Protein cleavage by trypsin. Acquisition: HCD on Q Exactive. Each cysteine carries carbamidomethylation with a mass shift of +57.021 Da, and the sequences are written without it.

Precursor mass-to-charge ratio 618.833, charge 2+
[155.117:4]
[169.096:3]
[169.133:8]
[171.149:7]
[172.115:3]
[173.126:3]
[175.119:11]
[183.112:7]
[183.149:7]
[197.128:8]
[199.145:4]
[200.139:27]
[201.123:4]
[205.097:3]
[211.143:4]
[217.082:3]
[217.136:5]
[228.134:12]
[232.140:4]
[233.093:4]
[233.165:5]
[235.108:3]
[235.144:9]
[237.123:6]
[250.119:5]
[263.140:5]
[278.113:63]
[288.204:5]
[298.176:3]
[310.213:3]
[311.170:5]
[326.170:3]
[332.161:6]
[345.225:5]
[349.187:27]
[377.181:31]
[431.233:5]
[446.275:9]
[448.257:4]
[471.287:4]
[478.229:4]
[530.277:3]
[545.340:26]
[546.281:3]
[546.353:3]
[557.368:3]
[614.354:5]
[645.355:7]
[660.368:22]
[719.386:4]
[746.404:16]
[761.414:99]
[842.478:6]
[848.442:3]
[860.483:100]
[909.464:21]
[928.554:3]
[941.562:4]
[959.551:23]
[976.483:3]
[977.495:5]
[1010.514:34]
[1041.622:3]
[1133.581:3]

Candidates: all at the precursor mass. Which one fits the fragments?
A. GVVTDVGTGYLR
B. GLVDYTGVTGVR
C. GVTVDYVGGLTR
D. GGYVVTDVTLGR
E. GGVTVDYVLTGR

GGYVVTDVTLGR, choice D. Count of matched b and y ions: 2 for A, 1 for B, 2 for C, 11 for D and 4 for E.

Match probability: 99%
Fragment ions: [(175.119, "y1"), (232.140, "y2"), (345.225, "y3"), (446.275, "y4"), (545.340, "y5"), (660.368, "y6"), (761.414, "y7"), (860.483, "y8"), (959.551, "y9"), (278.113, "b3"), (377.181, "b4"), (842.478, "y8-H2O"), (250.119, "a3"), (349.187, "a4"), (171.149, "int. VV-CO"), (183.112, "int. VT-H2O"), (199.145, "int. VV"), (201.123, "int. VT"), (217.082, "int. TD"), (235.144, "int. YV-CO"), (263.140, "int. YV")]
Probable co-eluting peptide: NLTYTVEELR, charge 2, m/z 619.32; its peaks: b2 228.134, y2 288.204, y5 645.355, y6 746.404, y7 909.464, y8 1010.514